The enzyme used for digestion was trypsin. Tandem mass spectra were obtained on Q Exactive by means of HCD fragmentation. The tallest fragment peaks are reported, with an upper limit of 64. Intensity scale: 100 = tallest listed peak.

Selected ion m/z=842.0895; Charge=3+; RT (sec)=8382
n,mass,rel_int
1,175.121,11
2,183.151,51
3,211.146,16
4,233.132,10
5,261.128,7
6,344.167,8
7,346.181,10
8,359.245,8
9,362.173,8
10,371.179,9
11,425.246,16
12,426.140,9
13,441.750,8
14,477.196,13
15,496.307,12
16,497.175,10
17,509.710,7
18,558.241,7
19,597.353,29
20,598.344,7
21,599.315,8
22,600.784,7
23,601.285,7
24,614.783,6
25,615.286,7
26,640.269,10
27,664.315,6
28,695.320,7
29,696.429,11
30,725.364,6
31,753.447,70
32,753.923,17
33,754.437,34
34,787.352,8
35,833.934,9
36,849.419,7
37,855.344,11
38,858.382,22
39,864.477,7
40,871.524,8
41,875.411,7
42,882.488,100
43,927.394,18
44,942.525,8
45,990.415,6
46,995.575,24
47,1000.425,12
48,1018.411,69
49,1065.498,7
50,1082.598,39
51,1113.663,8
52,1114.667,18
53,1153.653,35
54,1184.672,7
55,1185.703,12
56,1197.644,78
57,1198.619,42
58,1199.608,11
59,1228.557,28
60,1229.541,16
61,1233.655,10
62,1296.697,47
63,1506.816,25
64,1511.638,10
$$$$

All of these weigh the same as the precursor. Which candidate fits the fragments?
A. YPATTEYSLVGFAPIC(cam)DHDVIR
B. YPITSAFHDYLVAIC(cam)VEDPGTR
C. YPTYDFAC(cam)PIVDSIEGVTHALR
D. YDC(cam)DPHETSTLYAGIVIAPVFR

Option C, YPTYDFAC(cam)PIVDSIEGVTHALR.

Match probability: 98%
Peak labels: 175.121 y1, 183.151 PI-CO internal, 211.146 PI internal, 233.132 a2, 261.128 b2, 344.167 b3-H2O, 359.245 y3, 362.173 b3, 371.179 C(cam)PI internal, 425.246 PIVD internal, 441.750 y8++, 496.307 y4, 597.353 y5, 599.315 y11++, 640.269 b5, 696.429 y6, 753.447 y7, 753.923 y14++, 787.352 b6, 833.934 y15++, 858.382 b7, 864.477 y8-H2O, 882.488 y8, 990.415 a8, 995.575 y9, 1018.411 b8, 1082.598 y10, 1197.644 y11, 1228.557 b10, 1296.697 y12, 1506.816 y14, 1511.638 b13-H2O